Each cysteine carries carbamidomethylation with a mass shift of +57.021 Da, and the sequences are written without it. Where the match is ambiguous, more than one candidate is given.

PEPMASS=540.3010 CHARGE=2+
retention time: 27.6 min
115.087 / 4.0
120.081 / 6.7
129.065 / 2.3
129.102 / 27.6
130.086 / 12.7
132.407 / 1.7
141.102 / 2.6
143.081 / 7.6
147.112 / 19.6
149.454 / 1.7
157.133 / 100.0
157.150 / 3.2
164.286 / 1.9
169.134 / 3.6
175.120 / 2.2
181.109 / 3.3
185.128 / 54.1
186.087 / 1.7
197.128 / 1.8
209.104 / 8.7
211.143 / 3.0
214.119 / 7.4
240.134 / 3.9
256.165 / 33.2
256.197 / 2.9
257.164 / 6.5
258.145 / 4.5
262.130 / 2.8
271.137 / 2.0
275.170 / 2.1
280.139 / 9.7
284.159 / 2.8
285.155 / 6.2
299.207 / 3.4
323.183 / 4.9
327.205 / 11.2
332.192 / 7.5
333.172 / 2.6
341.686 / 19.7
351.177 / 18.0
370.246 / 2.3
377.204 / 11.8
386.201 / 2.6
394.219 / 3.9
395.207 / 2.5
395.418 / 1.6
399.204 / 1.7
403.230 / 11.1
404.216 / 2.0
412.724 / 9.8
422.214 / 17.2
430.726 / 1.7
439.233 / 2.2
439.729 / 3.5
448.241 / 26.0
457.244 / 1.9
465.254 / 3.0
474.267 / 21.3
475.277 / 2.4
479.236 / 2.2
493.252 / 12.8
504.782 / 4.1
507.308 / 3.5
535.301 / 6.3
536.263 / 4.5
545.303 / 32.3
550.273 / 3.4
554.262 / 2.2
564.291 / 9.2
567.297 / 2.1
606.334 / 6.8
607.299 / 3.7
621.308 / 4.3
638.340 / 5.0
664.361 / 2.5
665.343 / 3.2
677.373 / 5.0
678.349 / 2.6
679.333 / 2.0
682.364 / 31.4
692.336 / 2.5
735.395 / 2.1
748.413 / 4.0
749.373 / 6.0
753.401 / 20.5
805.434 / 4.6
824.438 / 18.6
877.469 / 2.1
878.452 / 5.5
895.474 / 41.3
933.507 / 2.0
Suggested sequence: AIAAAHAAAGQK - 99%
Calculated mass: 1078.5883 Da; Precursor error: -0.8 ppm; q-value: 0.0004; Protein match: Uncharacterized protein (Rmet_4400, Q1LF11); Protein's organism: Cupriavidus metallidurans; Neutral mass: 1078.587 Da; Peptide ends: one end was not made by the enzyme; Order taken from the database: none
What each peak is: {"115.087": "internal-AA-CO", "129.065": "internal-AG", "129.102": "y1-H2O+", "130.086": "y1-NH3+", "143.081": "internal-AA", "147.112": "y1+", "157.133": "a2+", "181.109": "internal-AH-CO", "185.128": "b2+", "186.087": "internal-GQ", "209.104": "internal-AH", "214.119": "internal-AAA", "256.165": "b3+", "258.145": "y2-NH3+", "275.170": "y2+", "280.139": "internal-AAH", "299.207": "a4+", "327.205": "b4+", "332.192": "y3+", "333.172": "y7-NH3++", "341.686": "y7++", "351.177": "internal-AAAH", "377.204": "y8++", "386.201": "y4-NH3+", "394.219": "b10-H2O++", "403.230": "y4+", "412.724": "y9++", "439.729": "y10-NH3++", "448.241": "y10++", "457.244": "y5-NH3+", "474.267": "y5+", "504.782": "y11++", "535.301": "b6+", "545.303": "y6+", "606.334": "b7+", "665.343": "y7-NH3+", "677.373": "b8+", "682.364": "y7+", "748.413": "b9+", "753.401": "y8+", "805.434": "b10+", "824.438": "y9+", "878.452": "y10-NH3+", "895.474": "y10+"}

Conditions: The sample was taken from Cupriavidus metallidurans CH34. Sample conditions: medium: Tris-buffered mineral salt medium with sodium gluconate. The protein sample was treated with trypsin for digestion. These are HCD spectra acquired on Orbitrap Exploris 480.